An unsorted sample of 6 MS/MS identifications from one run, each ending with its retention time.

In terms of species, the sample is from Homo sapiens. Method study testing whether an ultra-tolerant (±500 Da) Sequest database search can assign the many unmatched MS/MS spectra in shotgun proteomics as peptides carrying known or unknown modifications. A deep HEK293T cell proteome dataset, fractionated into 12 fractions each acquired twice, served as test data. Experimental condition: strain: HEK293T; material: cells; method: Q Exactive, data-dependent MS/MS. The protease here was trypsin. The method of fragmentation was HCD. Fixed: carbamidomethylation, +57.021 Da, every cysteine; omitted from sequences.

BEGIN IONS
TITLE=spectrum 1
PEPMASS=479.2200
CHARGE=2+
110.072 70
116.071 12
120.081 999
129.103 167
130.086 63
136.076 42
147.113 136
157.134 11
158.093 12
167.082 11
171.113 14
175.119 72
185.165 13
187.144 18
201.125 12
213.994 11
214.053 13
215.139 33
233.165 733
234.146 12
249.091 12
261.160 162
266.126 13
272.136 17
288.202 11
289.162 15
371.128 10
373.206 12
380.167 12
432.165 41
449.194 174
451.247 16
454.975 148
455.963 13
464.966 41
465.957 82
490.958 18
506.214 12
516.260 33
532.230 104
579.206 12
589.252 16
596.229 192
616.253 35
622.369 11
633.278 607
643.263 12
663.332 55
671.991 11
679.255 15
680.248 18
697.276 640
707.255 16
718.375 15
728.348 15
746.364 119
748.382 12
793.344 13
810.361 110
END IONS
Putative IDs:
- FLTM[+15.9949]CNR 99%
Assigned peaks:
imm. F	120.081
a2+	233.165
y5+	697.276
y5-CH4SO+	633.278
y4+	596.229
y3+	449.194
b2+	261.160
y6-CH4SO+	746.364
y6+	810.361
y4-CH4SO+	532.230
y1+	175.119
y3-NH3+	432.165
int LT	215.139
y5-NH3+	680.248
int LT-CO	187.144
y2-NH3+	272.136
y2+	289.162
int TM[+15.9949]	249.091
y4-NH3+	579.206
y1-NH3+	158.093
Recorded at 48.6 min

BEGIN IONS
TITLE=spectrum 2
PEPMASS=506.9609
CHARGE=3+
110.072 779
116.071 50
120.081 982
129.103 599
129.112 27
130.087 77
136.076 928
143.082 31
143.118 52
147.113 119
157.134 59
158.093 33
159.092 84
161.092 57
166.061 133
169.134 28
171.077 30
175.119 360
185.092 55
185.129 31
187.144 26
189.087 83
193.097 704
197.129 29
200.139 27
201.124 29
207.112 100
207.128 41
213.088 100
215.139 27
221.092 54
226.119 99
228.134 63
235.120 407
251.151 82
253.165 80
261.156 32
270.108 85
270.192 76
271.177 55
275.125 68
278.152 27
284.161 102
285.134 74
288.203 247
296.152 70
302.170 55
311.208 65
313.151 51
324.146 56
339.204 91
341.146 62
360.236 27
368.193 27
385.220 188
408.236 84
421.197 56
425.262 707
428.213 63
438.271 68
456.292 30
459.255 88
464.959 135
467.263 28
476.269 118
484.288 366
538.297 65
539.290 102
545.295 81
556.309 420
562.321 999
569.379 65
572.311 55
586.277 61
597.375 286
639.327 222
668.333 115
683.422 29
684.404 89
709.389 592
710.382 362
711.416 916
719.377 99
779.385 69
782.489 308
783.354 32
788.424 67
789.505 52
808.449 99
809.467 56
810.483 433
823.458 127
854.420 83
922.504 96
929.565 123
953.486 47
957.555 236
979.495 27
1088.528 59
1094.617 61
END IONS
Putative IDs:
- IRDVINVFHHLR 99%
Assigned peaks:
y4+	562.321
imm. F	120.081
b6+	711.416
imm. H	110.072
y3+	425.262
y5+	709.389
b7+	810.483
b4+	484.288
y1+	175.119
a7+	782.489
b5+	597.375
y2+	288.203
b8+	957.555
b3+	385.220
b9-NH3++	539.290
y7+	922.504
y3-NH3+	408.236
int HL	251.151
y4-NH3+	545.295
b2-NH3+	253.165
b2+	270.192
int FH	285.134
int HH	275.125
a5+	569.379
int IN	228.134
b9+	1094.617
y2-NH3+	271.177
y1-NH3+	158.093
a4+	456.292
a6+	683.422
b4-NH3+	467.263
int IN-CO	200.139
b3-NH3+	368.193
Recorded at 125.9 min

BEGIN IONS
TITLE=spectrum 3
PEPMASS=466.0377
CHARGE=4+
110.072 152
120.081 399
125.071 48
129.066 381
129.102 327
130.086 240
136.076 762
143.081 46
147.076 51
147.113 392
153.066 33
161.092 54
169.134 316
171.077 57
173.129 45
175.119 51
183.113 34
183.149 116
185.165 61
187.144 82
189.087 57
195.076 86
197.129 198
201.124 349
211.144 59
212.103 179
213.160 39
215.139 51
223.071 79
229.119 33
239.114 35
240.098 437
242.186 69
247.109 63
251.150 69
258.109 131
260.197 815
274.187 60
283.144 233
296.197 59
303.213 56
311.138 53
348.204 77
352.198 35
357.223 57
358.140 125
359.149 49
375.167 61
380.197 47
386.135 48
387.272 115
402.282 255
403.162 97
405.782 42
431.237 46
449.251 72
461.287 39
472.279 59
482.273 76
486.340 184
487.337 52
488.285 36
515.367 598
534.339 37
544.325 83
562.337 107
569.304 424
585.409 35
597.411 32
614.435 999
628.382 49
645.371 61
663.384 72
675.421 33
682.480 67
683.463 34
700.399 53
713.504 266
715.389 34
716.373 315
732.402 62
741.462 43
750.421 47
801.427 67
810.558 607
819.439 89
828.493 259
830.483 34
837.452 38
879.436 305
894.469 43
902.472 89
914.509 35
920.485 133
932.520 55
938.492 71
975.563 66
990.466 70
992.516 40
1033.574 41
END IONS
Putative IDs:
- LPLHTLTSSTPVVLVRK 99%
Assigned peaks:
y5+	614.435
y7+	810.558
y4+	515.367
y1+	147.113
y1-H2O+	129.102
y6+	713.504
y3+	402.282
y1-NH3+	130.086
imm. H	110.072
a2+	183.149
b5+	562.337
b5-H2O+	544.325
int PLH	348.204
int PLHTLT	663.384
int PLHT	449.251
int PVV	296.197
b2+	211.144
y2+	303.213
b9-H2O+	932.520
y7++	405.782
b10-H2O+	1033.574
b4+	461.287
a5+	534.339
int LHT	352.198
b6+	675.421
y5-NH3+	597.411
Likely co-fragmented peptide: EQYFSLRPDLK, charge 3, m/z 465.91; its peaks: b2+ 258.109, y2+ 260.197, y4+ 472.279, y5+ 628.382, y6+ 741.462, y7+ 828.493, y8+ 975.563
Recorded at 141.8 min

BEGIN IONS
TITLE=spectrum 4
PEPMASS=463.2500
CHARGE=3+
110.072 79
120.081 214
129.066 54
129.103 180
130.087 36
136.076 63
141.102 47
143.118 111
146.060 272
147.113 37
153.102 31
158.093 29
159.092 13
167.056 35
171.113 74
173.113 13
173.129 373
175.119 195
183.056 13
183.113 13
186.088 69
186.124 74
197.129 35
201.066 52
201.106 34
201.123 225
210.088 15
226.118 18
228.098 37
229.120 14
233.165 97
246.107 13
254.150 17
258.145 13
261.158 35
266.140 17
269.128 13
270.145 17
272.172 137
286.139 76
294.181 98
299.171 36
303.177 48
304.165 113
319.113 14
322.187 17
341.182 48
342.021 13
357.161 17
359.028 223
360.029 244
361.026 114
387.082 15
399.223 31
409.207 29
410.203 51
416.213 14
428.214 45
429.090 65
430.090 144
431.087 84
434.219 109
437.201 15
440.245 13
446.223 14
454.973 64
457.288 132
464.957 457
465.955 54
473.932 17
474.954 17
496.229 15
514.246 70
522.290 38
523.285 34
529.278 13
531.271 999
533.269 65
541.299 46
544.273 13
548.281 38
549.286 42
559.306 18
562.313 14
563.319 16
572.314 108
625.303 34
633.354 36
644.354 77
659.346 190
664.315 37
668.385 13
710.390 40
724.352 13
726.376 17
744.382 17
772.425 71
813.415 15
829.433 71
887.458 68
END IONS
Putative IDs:
- TVASSLGQIPMQR 99%
Assigned peaks:
y4+	531.271
a2+	173.129
b2+	201.123
y1+	175.119
y3+	434.219
y5+	644.354
y7+	829.433
y4-NH3+	514.246
b4-H2O+	341.182
y2+	303.177
b6-H2O+	541.299
b5-H2O+	428.214
int ASS-H2O	228.098
int LGQ	299.171
y1-NH3+	158.093
b6+	559.306
b3-H2O+	254.150
int PMQ	357.161
y4++	266.140
b8-H2O+	726.376
b8+	744.382
b5+	446.223
b2-H2O+	183.113
int ASS	246.107
int VAS	258.145
Recorded at 125.8 min

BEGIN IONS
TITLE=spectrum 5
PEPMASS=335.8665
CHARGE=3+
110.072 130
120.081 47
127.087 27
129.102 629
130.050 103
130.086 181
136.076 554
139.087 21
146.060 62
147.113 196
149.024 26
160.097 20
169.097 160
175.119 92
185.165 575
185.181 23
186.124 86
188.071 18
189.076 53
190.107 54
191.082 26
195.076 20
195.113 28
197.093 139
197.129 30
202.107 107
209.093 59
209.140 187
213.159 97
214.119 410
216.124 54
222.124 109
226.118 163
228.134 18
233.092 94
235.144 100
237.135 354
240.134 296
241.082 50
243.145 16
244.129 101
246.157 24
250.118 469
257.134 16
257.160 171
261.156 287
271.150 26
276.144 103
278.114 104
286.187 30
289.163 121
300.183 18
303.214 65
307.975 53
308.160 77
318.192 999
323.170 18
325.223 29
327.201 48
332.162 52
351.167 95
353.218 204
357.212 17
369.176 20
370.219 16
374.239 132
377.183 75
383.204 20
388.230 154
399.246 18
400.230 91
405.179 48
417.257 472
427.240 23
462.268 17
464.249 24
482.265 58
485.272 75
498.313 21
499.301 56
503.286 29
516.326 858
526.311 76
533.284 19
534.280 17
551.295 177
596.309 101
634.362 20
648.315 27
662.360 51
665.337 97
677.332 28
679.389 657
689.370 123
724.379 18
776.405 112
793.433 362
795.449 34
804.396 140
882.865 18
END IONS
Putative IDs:
- IVNYVNRK 99%
Assigned peaks:
y4+	516.326
y5+	679.389
y1-H2O+	129.102
a2+	185.165
imm. Y	136.076
y3+	417.257
y6+	793.433
y1+	147.113
y1-NH3+	130.086
y6-NH3+	776.405
b2+	213.159
y3-NH3+	400.230
int VNY	377.183
y2+	303.214
y4-NH3+	499.301
y5-NH3+	662.360
b3+	327.201
y2-NH3+	286.187
y4-H2O+	498.313
int YVNR	533.284
y3-H2O+	399.246
int VNR	370.219
Recorded at 40.5 min

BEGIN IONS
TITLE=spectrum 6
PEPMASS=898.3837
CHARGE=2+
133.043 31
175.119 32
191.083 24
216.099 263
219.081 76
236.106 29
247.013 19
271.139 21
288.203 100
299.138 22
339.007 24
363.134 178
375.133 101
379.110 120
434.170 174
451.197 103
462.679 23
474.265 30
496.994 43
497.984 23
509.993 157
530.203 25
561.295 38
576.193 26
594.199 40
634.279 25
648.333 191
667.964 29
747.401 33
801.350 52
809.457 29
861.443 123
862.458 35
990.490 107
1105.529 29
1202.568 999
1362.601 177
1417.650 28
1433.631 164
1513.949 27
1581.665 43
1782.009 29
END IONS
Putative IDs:
- SQM[+15.9949]ACPDENVSSGELR 99%
Assigned peaks:
y11+	1202.568
b2+	216.099
y6+	648.333
b3+	363.134
y12+	1362.601
b4+	434.170
y13+	1433.631
y8+	861.443
int M[+15.9949]AC	379.110
y9+	990.490
y2+	288.203
int M[+15.9949]A	219.081
b5+	594.199
y5+	561.295
y7+	747.401
y1+	175.119
imm. C(cam)	133.043
y4+	474.265
b5-H2O+	576.193
b5-CH4SO+	530.203
int M[+15.9949]A-CO	191.083
b3-CH4SO+	299.138
Recorded at 63.8 min